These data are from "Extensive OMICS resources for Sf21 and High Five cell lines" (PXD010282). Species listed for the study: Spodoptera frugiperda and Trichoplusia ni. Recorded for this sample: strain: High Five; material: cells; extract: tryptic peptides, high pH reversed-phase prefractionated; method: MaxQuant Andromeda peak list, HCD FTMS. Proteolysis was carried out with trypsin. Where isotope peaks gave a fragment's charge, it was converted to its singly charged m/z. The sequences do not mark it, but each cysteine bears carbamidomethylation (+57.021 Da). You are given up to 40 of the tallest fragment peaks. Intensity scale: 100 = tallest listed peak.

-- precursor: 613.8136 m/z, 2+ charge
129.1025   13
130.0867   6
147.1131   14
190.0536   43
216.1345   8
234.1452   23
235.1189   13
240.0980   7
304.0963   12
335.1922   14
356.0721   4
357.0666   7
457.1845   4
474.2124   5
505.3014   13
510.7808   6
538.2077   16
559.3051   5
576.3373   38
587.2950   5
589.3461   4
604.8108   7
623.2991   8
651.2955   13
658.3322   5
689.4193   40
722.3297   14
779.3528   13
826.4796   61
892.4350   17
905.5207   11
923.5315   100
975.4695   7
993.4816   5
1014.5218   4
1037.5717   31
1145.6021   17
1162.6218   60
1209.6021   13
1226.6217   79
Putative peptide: [+42.0106]-M[+15.9949]NPHIAGLTSK [0.99]
Modifications: acetylation on the N-terminus and oxidation on M1
Chemical formula: C52H87N15O17S
Theoretical neutral mass: 1225.6125 Da
Precursor error: +0.1 ppm
Matched intensity: 86%
Backbone bonds with an ion: 10 of 10
Protein: Eukaryotic translation initiation factor 2A (LOC113492764, A0A7E5VD70)
Residues: 1-11
Organism: Trichoplusia ni
Stretches of unproven order: none
Peak assignments:
- 147.1131: y1
- 234.1452: y2
- 335.1922: y3
- 505.3014: y5
- 576.3373: y6
- 689.4193: y7
- 826.4796: y8
- 923.5315: y9
- 1037.5717: y10
- 190.0536: b1
- 304.0963: b2
- 538.2077: b4
- 651.2955: b5
- 722.3297: b6
- 779.3528: b7
- 892.4350: b8
- 993.4816: b9
- 129.1025: y1-H2O
- 130.0867: y1-NH3
- 216.1345: y2-H2O
- 559.3051: y6-NH3
- 905.5207: y9-H2O
- 510.7808: y10-NH3^2
- 240.0980: b2-CH4SO
- 474.2124: b4-CH4SO
- 587.2950: b5-CH4SO
- 658.3322: b6-CH4SO
- 975.4695: b9-H2O
- 623.2991: a5
- 604.8108: precursor-H2O^2
- 1226.6217: precursor
- 235.1189: int PH
- 589.3461: int PHIAGL